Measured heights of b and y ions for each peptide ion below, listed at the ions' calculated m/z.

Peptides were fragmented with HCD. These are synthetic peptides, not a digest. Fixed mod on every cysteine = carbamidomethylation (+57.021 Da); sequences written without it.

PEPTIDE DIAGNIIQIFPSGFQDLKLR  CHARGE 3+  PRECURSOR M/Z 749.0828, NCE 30
m=175.119 h=984 = y1
m=229.118 h=5029 = b2
m=288.203 h=501 = y2
m=300.155 h=1024 = b3
m=357.177 h=765 = b4
m=416.298 h=750 = y3
m=460.272 h=183 = y7(2+)
m=471.220 h=396 = b5
m=488.782 h=527 = y8(2+)
m=529.382 h=1229 = y4
m=532.298 h=346 = y9(2+)
m=580.825 h=6479 = y10(2+)
m=584.304 h=1158 = b6
m=644.409 h=795 = y5
m=654.359 h=5308 = y11(2+)
m=697.388 h=851 = b7
m=710.901 h=1160 = y12(2+)
m=772.468 h=662 = y6
m=774.930 h=2483 = y13(2+)
m=825.446 h=786 = b8
m=831.472 h=1104 = y14(2+)
m=919.536 h=455 = y7
m=938.531 h=590 = b9
m=976.557 h=706 = y8
m=1009.065 h=770 = y18(2+)
m=1063.589 h=1214 = y9
m=1160.642 h=10000 = y10
m=1307.711 h=4158 = y11
m=1420.795 h=1429 = y12
m=1548.853 h=644 = y13

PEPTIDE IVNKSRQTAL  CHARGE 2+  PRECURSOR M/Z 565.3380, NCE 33
m=132.102 h=491 = y1
m=203.139 h=397 = y2
m=213.160 h=2791 = b2
m=327.203 h=606 = b3
m=402.240 h=567 = y7(2+)
m=413.748 h=169 = b7(2+)
m=459.262 h=4231 = y8(2+)
m=464.272 h=709 = b8(2+)
m=499.791 h=970 = b9(2+)
m=508.796 h=3508 = y9(2+)
m=542.330 h=317 = b5
m=588.346 h=635 = y5
m=675.378 h=4685 = y6
m=698.431 h=182 = b6
m=803.473 h=2737 = y7
m=826.489 h=161 = b7
m=917.516 h=10000 = y8
m=927.537 h=156 = b8
m=998.574 h=245 = b9
m=1016.585 h=1750 = y9

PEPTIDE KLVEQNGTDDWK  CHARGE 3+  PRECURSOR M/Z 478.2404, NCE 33
m=147.113 h=2556 = y1
m=224.613 h=42 = y3(2+)
m=235.652 h=120 = b4(2+)
m=242.186 h=1266 = b2
m=282.127 h=167 = y4(2+)
m=299.682 h=127 = b5(2+)
m=332.650 h=220 = y5(2+)
m=333.192 h=10000 = y2
m=341.255 h=4114 = b3
m=356.703 h=136 = b6(2+)
m=385.214 h=255 = b7(2+)
m=448.219 h=2465 = y3
m=470.297 h=2302 = b4
m=563.246 h=4875 = y4
m=598.356 h=1686 = b5
m=664.294 h=1639 = y5
m=712.399 h=197 = b6
m=721.315 h=2278 = y6
m=769.420 h=224 = b7
m=835.358 h=853 = y7

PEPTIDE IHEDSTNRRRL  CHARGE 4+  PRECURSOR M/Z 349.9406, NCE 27
m=251.150 h=782 = b2
m=301.514 h=2585 = y7(3+)
m=382.871 h=3130 = y9(3+)
m=422.553 h=1967 = b10(3+)
m=428.557 h=10000 = y10(3+)
m=451.768 h=974 = y7(2+)
m=509.281 h=954 = y8(2+)
m=573.802 h=1453 = y9(2+)

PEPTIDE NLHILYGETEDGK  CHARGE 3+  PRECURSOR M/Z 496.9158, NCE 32
m=147.113 h=869 = y1
m=204.134 h=5493 = y2
m=228.134 h=225 = b2
m=275.129 h=862 = y5(2+)
m=319.161 h=4697 = y3
m=365.193 h=7632 = b3
m=448.204 h=3044 = y4
m=449.693 h=365 = y8(2+)
m=478.277 h=9702 = b4
m=549.251 h=9502 = y5
m=591.361 h=8833 = b5
m=631.307 h=348 = y11(2+)
m=678.294 h=2291 = y6
m=687.849 h=168 = y12(2+)
m=735.316 h=10000 = y7
m=754.425 h=1085 = b6
m=811.446 h=1525 = b7
m=898.379 h=1932 = y8
m=940.489 h=549 = b8
m=1011.463 h=433 = y9
m=1124.547 h=231 = y10

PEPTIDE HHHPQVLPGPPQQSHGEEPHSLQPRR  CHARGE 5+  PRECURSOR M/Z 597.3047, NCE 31
m=175.119 h=487 = y1
m=275.125 h=958 = b2
m=319.151 h=4026 = b5(2+)
m=368.686 h=6694 = b6(2+)
m=412.184 h=1844 = b3
m=425.228 h=2698 = b7(2+)
m=495.783 h=1062 = y8(2+)
m=502.265 h=652 = b9(2+)
m=628.314 h=902 = y16(3+)
m=653.337 h=469 = y11(2+)
m=660.665 h=6074 = y17(3+)
m=679.672 h=1609 = y18(3+)
m=712.023 h=10000 = y19(3+)
m=721.866 h=432 = y12(2+)
m=736.364 h=906 = b6
m=749.717 h=1276 = y20(3+)
m=765.382 h=560 = y13(2+)
m=829.411 h=598 = y14(2+)
m=849.448 h=899 = b7
m=941.967 h=1278 = y16(2+)
m=1019.004 h=524 = y18(2+)

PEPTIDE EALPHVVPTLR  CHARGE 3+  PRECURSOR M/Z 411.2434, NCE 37
m=175.119 h=3306 = y1
m=201.087 h=308 = b2
m=243.655 h=1144 = y4(2+)
m=288.203 h=1027 = y2
m=389.251 h=2961 = y3
m=411.253 h=2235 = y7(2+)
m=459.780 h=579 = y8(2+)
m=486.303 h=10000 = y4
m=548.283 h=103 = b5
m=585.372 h=4885 = y5
m=684.440 h=5811 = y6
m=821.499 h=1234 = y7
m=918.552 h=241 = y8

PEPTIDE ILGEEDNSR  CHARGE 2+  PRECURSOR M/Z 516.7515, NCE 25
m=175.119 h=58 = y1
m=227.175 h=4739 = b2
m=262.151 h=89 = y2
m=284.197 h=453 = b3
m=310.635 h=20 = y5(2+)
m=375.157 h=73 = y6(2+)
m=376.194 h=291 = y3
m=403.667 h=198 = y7(2+)
m=413.239 h=269 = b4
m=460.209 h=2092 = y8(2+)
m=491.221 h=478 = y4
m=542.282 h=65 = b5
m=620.263 h=1046 = y5
m=657.309 h=28 = b6
m=749.306 h=467 = y6
m=771.352 h=7 = b7
m=806.328 h=10000 = y7
m=858.384 h=5 = b8
m=919.412 h=1294 = y8

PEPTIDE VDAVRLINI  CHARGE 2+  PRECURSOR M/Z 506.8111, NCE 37
m=132.102 h=2028 = y1
m=215.103 h=5967 = b2
m=246.145 h=1860 = y2
m=271.158 h=357 = b5(2+)
m=286.140 h=2235 = b3
m=327.700 h=137 = b6(2+)
m=359.229 h=124 = y3
m=385.208 h=239 = b4
m=472.313 h=47 = y4
m=541.309 h=4585 = b5
m=628.414 h=2327 = y5
m=654.393 h=3982 = b6
m=727.482 h=2164 = y6
m=767.477 h=2489 = b7
m=798.520 h=10000 = y7
m=881.520 h=2822 = b8
m=913.547 h=9292 = y8